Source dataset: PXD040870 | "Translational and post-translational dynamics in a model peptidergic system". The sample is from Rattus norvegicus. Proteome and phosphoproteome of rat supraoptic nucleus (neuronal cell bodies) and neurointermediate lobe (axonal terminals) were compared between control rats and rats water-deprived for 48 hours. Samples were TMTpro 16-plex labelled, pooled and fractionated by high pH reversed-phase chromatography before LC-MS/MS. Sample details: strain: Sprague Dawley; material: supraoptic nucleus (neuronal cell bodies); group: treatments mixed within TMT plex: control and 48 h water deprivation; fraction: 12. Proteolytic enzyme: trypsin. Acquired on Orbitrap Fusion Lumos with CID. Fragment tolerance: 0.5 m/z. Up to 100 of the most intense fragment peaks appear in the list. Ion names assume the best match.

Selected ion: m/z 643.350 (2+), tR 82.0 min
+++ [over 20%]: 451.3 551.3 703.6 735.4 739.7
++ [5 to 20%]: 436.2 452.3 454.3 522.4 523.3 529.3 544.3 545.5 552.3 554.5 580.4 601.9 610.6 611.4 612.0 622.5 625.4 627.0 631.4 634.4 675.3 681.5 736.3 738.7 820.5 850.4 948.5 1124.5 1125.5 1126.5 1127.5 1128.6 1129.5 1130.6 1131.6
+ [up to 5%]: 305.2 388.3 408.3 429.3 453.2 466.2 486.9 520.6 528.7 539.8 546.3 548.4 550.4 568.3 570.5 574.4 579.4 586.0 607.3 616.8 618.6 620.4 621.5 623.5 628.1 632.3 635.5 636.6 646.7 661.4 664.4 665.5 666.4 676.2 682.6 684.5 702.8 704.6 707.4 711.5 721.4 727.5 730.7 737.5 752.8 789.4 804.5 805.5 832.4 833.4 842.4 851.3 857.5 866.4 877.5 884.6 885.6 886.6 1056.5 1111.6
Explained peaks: [(466.2, "y4"), (622.5, "y6"), (735.4, "y7"), (850.4, "y8"), (436.2, "b1"), (551.3, "b2"), (664.4, "b3"), (721.4, "b4"), (820.5, "b5"), (877.5, "b6"), (948.5, "b7"), (1111.6, "b8"), (408.3, "a1"), (634.4, "p-H2O^2"), (552.3, "b2 13C"), (623.5, "y6 13C"), (665.5, "b3 13C"), (736.3, "y7 13C"), (851.3, "y8 13C")]
Call: [TMTpro]-MN[Deamidated]LGVGAYR, very high
Modified residues: a TMTpro tag on the N-terminus and deamidation on N2 | Theoretical neutral mass: 1284.6821 Da | Bond coverage: 8 of 8 | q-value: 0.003 | Order taken from the database: none